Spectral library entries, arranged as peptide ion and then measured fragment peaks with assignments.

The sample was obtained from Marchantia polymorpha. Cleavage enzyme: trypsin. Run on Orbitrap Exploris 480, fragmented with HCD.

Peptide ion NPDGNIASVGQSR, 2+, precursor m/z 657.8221
120.081  8 | 129.102  25 | 130.086  5 | 141.102  5 | 143.118  6 | 147.112  9 | 159.076  11 = int AS | 161.091  5
169.097  8 | 171.112  5 | 173.055  5 = int DG | 175.119  9 = y1 | 184.108  5 = a2 | 185.091  6 = int PD-CO | 195.077  13 = b2-NH3 | 199.071  5
212.103  17 = b2 | 213.087  8 = int PD | 217.082  5 | 240.134  5 | 251.150  7 | 285.156  5 = int GNI | 287.098  5 = int DGN | 292.092  11
293.076  12 | 309.155  7 | 310.103  8 = b3-NH3 | 328.113  6 | 358.135  5 | 367.124  7 = b4-NH3 | 384.151  11 = b4 | 384.187  7
409.183  5 | 416.251  5 | 422.129  6 | 447.229  28 = y4 | 464.140  9 | 469.240  5 | 481.166  14 = b5-NH3 | 497.234  5 = int PDGNI
498.191  9 = b5 | 507.219  8 | 546.299  14 = y5 | 583.282  5 = a6 | 594.252  5 = b6-NH3 | 600.370  8 | 600.802  10 = y12++ | 611.283  6 = b6
629.297  22 | 633.331  48 = y6 | 639.289  7 | 640.799  7 | 665.295  5 | 704.367  100 = y7 | 817.450  26 = y8 | 829.332  11
843.459  5 | 931.489  14 = y9 | 962.420  9 | 988.515  51 = y10 | 1090.594  11 | 1103.543  20 = y11 | 1160.535  4 | 1182.496  6
Probability: 99%

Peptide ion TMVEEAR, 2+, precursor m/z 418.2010
128.070  1 | 129.102  12 | 130.086  4 | 131.070  1 | 136.076  2 | 147.112  4 | 157.097  81 | 158.092  6 = y1-NH3
167.081  1 | 173.092  1 | 175.119  16 = y1 | 175.127  1 | 185.092  1 | 187.090  2 | 197.128  2 | 201.123  6 = int VE-CO
203.121  7 = int MV-CO | 205.100  64 = a2 | 213.087  1 | 215.084  1 = b2-H2O | 229.117  4 = int VE | 229.130  5 = y2-NH3 | 231.116  2 = int MV | 231.131  1
233.095  22 = b2 | 246.156  27 = y2 | 262.171  2 | 302.159  1 = y5++ | 340.161  3 | 358.163  3 = int VEE | 371.213  1 | 375.198  13 = y3
375.225  1 | 377.239  1 | 385.748  6 | 429.200  1 = int VEEA | 440.298  2 | 469.203  1 | 486.229  5 = y4-H2O | 487.215  2 = y4-NH3
504.240  38 = y4 | 511.231  1 | 537.294  1 | 541.345  3 | 544.270  1 | 567.291  1 | 586.283  3 = y5-NH3 | 594.303  1
596.387  1 | 603.244  2 | 603.308  100 = y5 | 612.334  3 | 613.293  2 | 624.386  2 | 642.395  2 | 686.368  3
734.348  12 = y6
Probability: 99%

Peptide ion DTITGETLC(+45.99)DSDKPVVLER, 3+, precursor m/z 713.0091
129.055  13 | 129.102  25 | 131.070  16 | 141.042  14 | 144.065  46 | 159.076  25 = int TG | 169.134  13 | 175.119  44 = y1
187.071  14 = int GE | 187.144  61 = int TI-CO | 189.087  85 = a2 | 199.071  28 = b2-H2O | 212.103  11 | 215.139  53 = int TI | 217.082  84 = b2 | 230.158  10
231.097  13 = int ET | 270.108  16 = int TGE-H2O | 284.161  17 | 288.119  57 = int TGE | 293.143  40 | 306.250  13 | 312.154  62 = b3-H2O | 314.898  12
326.172  12 | 330.169  12 = b3 | 339.648  12 | 355.615  13 | 357.479  12 | 371.155  27 | 389.166  24 = int TGET | 417.245  27 = y3
431.212  20 = b4 | 480.414  12 | 484.240  13 | 516.314  26 = y4 | 579.313  15 = y10++ | 653.811  23 = y11++ | 654.311  34 = y11++ M+1 | 710.351  27 = y12++
760.875  54 = y13++ | 825.904  14 | 840.525  61 = y7 | 845.398  14 = y15-NH3++ | 853.905  69 = y15++ | 895.421  16 = y16-H2O++ | 904.433  81 = y16++ | 904.930  100 = y16++ M+1
909.920  17 | 955.560  17 = y8 | 1042.585  73 = y9 | 1043.602  25 | 1157.621  54 = y10 | 1306.608  89 = y11 | 1419.693  17 = y12 | 1420.699  17 = y12 M+1
1775.188  13 | 1877.956  12
Probability: 99%

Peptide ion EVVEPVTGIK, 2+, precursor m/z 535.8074
120.081  4 | 129.054  21 | 129.102  15 = y1-H2O | 130.086  6 = y1-NH3 | 131.070  49 | 136.076  14 | 143.070  3 | 145.086  4
147.113  12 = y1 | 149.081  34 | 155.081  3 | 156.102  4 | 163.096  5 | 167.091  10 | 169.133  7 = int PV-CO | 171.149  3 = int VV-CO
175.119  7 | 183.113  25 | 183.149  3 | 187.096  6 | 197.128  6 = int PV | 199.145  3 = int VV | 201.123  96 = a2 | 205.107  13
211.107  12 = b2-H2O | 213.087  4 | 221.103  3 | 223.117  12 | 229.118  53 = b2 | 237.133  3 | 241.128  5 | 258.144  4 = int VTG
279.144  7 | 280.166  3 = int PVT-H2O | 282.181  7 | 290.113  3 | 297.154  6 | 298.176  5 = int PVT | 307.697  12 = y6++ | 310.176  13 = b3-H2O
311.172  3 | 315.164  3 | 317.218  10 = y3 | 326.171  3 = int VEP | 328.186  3 = b3 | 334.188  3 | 353.181  3 | 355.196  12 = int PVTG
371.191  4 | 389.203  3 | 405.223  6 | 418.265  29 = y4 | 440.286  7 | 448.219  6 | 466.230  3 | 468.281  9 = int PVTGI
517.335  4 = y5 | 570.324  3 | 571.327  3 | 583.309  3 | 614.387  100 = y6 | 725.418  20 = y7-H2O | 743.429  30 = y7 | 842.497  43 = y8
Probability: 99%

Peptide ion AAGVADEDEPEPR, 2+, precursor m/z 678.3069
129.065  1 = int AG | 129.102  40 = int GV-CO | 141.066  2 | 143.081  19 = b2 | 143.117  2 = int VA-CO | 155.081  3 | 157.097  10 = int GV | 159.076  1 = int AD-CO
169.096  1 | 169.133  2 | 171.112  2 = int VA | 175.119  3 = y1 | 183.112  2 | 187.071  2 = int AD | 197.128  2 | 200.103  47 = b3
200.139  2 | 210.123  1 | 217.082  1 = int DE-CO | 226.118  1 | 227.102  2 = int EP | 228.134  9 = int AGV | 238.118  1 | 245.076  2 = int DE
253.165  3 | 254.149  4 | 255.144  7 = y2-NH3 | 256.129  1 | 271.140  5 | 271.176  39 = a4 | 272.171  37 = y2 | 286.138  1 = int VAD
297.192  1 | 299.171  15 = b4 | 316.113  2 = int ADE | 325.186  3 | 342.213  4 = a5 | 343.161  1 = int GVAD | 360.102  1 = int DED | 370.208  2 = b5
401.213  1 = y3 | 431.140  1 = int ADED | 481.238  4 = y4-NH3 | 498.266  38 = y4 | 560.182  2 | 609.296  4 = y5-H2O | 627.308  31 = y5 | 647.781  1
742.335  20 = y6 | 853.365  4 = y7-H2O | 871.377  25 = y7 | 968.391  1 = y8-H2O | 969.386  2 = y8-NH3 | 986.404  48 = y8 | 1039.426  3 = y9-H2O | 1057.441  100 = y9
1156.513  4 = y10 | 1213.531  14 = y11 | 1284.558  1 = y12
Probability: 99%

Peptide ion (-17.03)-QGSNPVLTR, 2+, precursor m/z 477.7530
120.081  30 | 129.102  6 | 130.086  3 | 136.076  6 | 139.050  15 | 147.113  5 | 156.076  2 | 157.061  3
158.092  3 = y1-NH3 | 166.086  27 | 169.060  8 = b2 | 169.133  23 = int PV-CO | 175.119  19 = y1 | 184.072  6 = int SN-H2O | 185.164  5 | 197.128  10 = int PV
201.087  3 | 202.082  9 = int SN | 221.128  20 | 226.118  2 | 237.123  6 | 246.090  2 | 246.180  2 | 249.123  3
251.102  2 | 256.093  3 = b3 | 259.140  4 = y2-NH3 | 275.124  2 | 276.166  23 = y2 | 281.125  2 | 293.189  30 = y5++ | 307.103  26
310.212  3 = int PVL | 322.186  2 | 324.131  3 | 325.114  19 | 333.184  26 | 342.140  7 = a4 | 352.125  6 = b4-H2O | 360.133  4
370.135  18 = b4 | 371.240  2 = y3-H2O | 372.223  3 = y3-NH3 | 376.209  2 | 376.705  2 | 389.250  46 = y3 | 405.180  3 | 422.168  3
467.187  5 = b5 | 488.318  23 = y4 | 521.237  6 | 522.247  3 | 549.230  3 = b6-NH3 | 567.360  3 = y5-H2O | 568.347  4 = y5-NH3 | 574.337  2
585.371  100 = y5 | 589.299  3 | 640.265  2 | 704.371  3 | 705.378  7 | 710.382  6 | 718.341  4 | 758.440  3
Probability: 99%